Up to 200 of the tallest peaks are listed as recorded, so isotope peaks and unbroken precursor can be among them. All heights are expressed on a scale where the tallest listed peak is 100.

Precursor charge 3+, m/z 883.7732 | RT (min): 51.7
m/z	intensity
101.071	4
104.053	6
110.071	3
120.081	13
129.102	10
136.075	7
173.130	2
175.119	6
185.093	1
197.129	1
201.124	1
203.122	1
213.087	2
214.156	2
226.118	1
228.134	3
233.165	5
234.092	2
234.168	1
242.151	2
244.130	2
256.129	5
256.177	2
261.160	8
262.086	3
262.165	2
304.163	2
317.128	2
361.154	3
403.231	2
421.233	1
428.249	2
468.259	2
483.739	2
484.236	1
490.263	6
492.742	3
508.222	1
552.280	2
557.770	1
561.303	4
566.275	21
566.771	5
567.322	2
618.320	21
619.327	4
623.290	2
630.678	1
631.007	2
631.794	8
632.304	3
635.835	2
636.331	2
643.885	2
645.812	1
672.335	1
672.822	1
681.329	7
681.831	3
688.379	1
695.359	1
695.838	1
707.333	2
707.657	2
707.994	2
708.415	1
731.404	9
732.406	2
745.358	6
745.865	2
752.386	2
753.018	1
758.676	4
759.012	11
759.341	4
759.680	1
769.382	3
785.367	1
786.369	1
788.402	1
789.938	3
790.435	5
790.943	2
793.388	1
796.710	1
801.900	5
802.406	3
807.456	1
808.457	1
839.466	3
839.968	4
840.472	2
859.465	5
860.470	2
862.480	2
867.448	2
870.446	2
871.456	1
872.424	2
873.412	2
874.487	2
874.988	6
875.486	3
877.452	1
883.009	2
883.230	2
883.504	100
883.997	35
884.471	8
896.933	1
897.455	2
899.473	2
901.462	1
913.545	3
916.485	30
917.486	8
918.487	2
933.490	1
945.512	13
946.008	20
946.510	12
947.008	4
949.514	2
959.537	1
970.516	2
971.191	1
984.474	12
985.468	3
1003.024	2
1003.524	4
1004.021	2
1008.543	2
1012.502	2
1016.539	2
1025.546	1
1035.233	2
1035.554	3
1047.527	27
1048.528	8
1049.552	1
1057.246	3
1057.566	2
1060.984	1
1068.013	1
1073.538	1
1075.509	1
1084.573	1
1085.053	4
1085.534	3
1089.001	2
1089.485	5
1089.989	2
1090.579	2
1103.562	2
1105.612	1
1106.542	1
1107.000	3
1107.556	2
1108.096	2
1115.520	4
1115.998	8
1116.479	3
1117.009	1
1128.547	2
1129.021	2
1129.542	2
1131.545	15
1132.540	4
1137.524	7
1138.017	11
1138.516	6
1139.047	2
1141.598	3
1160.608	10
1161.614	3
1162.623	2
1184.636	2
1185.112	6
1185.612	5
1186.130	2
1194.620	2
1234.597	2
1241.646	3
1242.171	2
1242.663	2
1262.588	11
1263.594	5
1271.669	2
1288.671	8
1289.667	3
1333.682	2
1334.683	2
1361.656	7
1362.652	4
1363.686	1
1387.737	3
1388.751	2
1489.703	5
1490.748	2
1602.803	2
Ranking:
1) RVPDVSDTNFMVQIMGQLGASVER | 0.99
Modifications: none
Elemental formula: C112H185N33O37S2
Monoisotopic mass: 2648.3051 Da
Error: -2.7 ppm
Share of listed intensity explained: 41%
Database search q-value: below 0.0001
Protein match: UDP-N-acetylglucosamine 1-carboxyvinyltransferase (murA, B2UNJ3)
Protein positions: 43-66
Marked peaks:
| m/z | ion |
|---|---|
| 916.485 | y9 |
| 1047.527 | y10 |
| 566.275 | b10^2 |
| 618.320 | y6 |
| 1131.545 | b10 |
| 120.081 | b2-17^2 |
| 984.474 | b9 |
| 1262.588 | b11 |
| 1160.608 | y11 |
| 731.404 | y7 |
| 631.794 | b11^2 |
| 1288.671 | y12 |
| 1048.528 | y10 isotope |
| 917.486 | y9 isotope |
| 681.329 | b12^2 |
| 1361.656 | b12 |
| 745.358 | b13^2 |
| 175.119 | y1 |
| 104.053 | imm. M |
| 490.263 | y4 |
| 801.900 | b14^2 |
| 859.465 | y8 |
| 1263.594 | b11 isotope |
| 1489.703 | b13 |
| 566.771 | b10^2 isotope |
| 1132.540 | b10 isotope |
| 561.303 | y5 |
| 619.327 | y6 isotope |
| 101.071 | imm. Q |
| 1362.652 | b12 isotope |
| 802.406 | b14^2 isotope |
| 228.134 | internal-VQ |
| 681.831 | b12^2 isotope |
| 1289.667 | y12 isotope |
| 492.742 | b9^2 |
| 1387.737 | y13 |
| 769.382 | b7 |
| 1161.614 | y11 isotope |
| 985.468 | b9 isotope |
| 213.087 | internal-PD |
| 1234.597 | a11 |
| 567.322 | b5 |
| 745.865 | b13^2 isotope |
| 483.739 | b9-18^2 |
| 242.151 | internal-QI |
| 256.177 | b2 |
| 304.163 | y2 |
| 214.156 | internal-QI-28 |
| 860.470 | y8 isotope |
| 317.128 | internal-MGQ |
| 732.406 | y7 isotope |
| 1602.803 | b14 |
| 468.259 | b4 |
| 635.835 | y12-18^2 |
| 1162.623 | y11 2nd isotope |
| 636.331 | y12-18^2 isotope |
| 918.487 | y9 2nd isotope |
| 1388.751 | y13 isotope |
| 403.231 | y3 |
| 484.236 | b9-18^2 isotope |
| 197.129 | internal-VP |
| 672.822 | b12-17^2 |
| 421.233 | y8-18^2 |
| 793.388 | b14-17^2 |
| 185.093 | internal-PD-28 |
| 226.118 | b4-17^2 |

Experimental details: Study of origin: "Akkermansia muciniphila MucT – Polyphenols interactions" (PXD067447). This sample is of Akkermansia muciniphila ATCC BAA-835 origin. The sample: strain: MucT (ATCC BAA-835); material: cells; medium: basal medium; treatment: vehicle control; time: 21 h. Digested with trypsin. Acquisition details: instrument Orbitrap Exploris 480, fragmentation HCD.